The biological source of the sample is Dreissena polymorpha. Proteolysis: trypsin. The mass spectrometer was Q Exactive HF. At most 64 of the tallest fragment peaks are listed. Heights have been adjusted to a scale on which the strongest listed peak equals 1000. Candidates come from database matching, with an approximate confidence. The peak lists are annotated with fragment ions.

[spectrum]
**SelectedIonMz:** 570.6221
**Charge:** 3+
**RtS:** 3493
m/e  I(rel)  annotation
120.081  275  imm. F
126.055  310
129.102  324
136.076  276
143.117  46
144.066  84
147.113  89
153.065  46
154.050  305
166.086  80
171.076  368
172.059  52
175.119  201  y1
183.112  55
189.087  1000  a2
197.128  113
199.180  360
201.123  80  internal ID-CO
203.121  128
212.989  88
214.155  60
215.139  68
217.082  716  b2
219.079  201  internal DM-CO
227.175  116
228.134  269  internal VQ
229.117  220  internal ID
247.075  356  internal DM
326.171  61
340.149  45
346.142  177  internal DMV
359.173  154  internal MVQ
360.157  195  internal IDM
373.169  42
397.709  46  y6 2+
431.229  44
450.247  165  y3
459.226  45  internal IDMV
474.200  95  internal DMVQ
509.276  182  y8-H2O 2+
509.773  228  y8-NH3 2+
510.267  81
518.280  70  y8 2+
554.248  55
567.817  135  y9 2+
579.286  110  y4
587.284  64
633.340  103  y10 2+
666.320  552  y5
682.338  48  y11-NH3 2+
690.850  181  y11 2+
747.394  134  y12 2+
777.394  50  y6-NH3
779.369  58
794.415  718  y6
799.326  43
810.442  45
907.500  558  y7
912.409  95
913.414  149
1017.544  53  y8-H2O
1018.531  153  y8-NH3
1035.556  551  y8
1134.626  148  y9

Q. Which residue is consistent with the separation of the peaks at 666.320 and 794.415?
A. It works out to 128.095, which fits lysine (K) (residue mass 128.095).

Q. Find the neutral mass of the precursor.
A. From (m/z − 1.00728) × 3 we get 1708.844 Da.

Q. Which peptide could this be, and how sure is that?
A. SEIDMVQIKSEFQR (firm)

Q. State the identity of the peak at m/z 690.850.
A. mz=690.850; ion=y11 2+; description=the last 11 residues (DMVQIKSEFQR), charge 2+